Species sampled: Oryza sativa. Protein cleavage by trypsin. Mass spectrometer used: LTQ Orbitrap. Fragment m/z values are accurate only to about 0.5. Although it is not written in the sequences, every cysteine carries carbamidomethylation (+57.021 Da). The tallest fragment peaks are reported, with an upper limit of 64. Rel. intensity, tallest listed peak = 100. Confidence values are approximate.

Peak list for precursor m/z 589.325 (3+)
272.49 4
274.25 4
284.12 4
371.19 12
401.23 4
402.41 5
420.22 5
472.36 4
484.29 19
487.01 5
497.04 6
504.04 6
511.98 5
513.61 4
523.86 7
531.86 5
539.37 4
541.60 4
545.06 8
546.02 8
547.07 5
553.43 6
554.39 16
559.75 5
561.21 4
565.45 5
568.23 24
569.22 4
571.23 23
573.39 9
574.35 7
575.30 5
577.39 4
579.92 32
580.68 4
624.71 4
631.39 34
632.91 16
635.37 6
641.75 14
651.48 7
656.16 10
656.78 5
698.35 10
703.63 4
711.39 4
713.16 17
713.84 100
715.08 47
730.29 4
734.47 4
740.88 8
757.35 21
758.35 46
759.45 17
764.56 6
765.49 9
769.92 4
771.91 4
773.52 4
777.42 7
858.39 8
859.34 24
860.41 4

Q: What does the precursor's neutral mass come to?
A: The calculation (m/z − 1.00728) × 3 returns 1764.953 Da.

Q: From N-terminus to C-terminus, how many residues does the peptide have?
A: 16 residues in total.

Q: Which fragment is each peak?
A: 371.19 = y3; 484.29 = y4; 568.23 = b11++; 631.39 = y5; 632.91 = b12-H2O++; 641.75 = b12++; 698.35 = b13++; 858.39 = y7

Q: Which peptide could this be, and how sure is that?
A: VLDTHVEGGNLFIVPR (firm, 99%)